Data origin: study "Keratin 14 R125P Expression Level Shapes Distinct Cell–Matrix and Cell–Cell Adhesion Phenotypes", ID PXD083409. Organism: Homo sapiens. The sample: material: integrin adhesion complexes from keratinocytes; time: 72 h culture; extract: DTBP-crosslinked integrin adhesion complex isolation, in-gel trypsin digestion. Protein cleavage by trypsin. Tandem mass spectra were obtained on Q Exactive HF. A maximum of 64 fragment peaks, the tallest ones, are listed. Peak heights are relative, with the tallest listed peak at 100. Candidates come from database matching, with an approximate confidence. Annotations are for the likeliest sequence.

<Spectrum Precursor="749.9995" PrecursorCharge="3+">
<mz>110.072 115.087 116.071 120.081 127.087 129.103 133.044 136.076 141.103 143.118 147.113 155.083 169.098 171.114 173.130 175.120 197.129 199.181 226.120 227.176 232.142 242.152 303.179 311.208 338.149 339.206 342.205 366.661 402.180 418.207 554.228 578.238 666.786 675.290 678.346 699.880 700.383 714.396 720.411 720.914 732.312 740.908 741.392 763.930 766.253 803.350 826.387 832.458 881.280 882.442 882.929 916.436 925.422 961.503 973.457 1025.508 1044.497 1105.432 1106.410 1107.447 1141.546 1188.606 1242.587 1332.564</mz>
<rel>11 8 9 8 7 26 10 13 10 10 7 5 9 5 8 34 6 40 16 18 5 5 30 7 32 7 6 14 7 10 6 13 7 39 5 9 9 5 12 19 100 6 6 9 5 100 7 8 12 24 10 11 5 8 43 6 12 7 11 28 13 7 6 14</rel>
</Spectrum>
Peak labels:
ion	m/z
y7	732.31
y8	803.35
y10	973.46
a2	199.18
y6	675.29
y1	175.12
y6²⁺	338.15
y3	303.18
b9	1107.45
b2	227.18
internal-PAG	226.12
b12	1332.56
y7²⁺	366.66
y12	1141.55
y5	578.24
y11	1044.50
y9	916.44
y4	418.21
internal-PA-CO	141.10
internal-GI-CO	143.12
imm. C(cam)	133.04
internal-PA	169.10
y8²⁺	402.18
internal-PAGI	339.21
internal-GP-CO	127.09
b12²⁺	666.79
b9²⁺	554.23
b3	342.21
internal-GP	155.08
y2	232.14
internal-GI	171.11
internal-AGI	242.15
Suggested sequence: LLDSKC(cam)DC(cam)DPAGIAGPC(cam)DAGR, high
PTMs: carbamidomethylation on C6, carbamidomethylation on C8 and carbamidomethylation on C17; Precursor mass error: +2.1 ppm; Bond coverage: 14 of 20; Protein match: Laminin subunit gamma-2 (LAMC2, Q13753); Order not fixed by the main ion series: S4-D9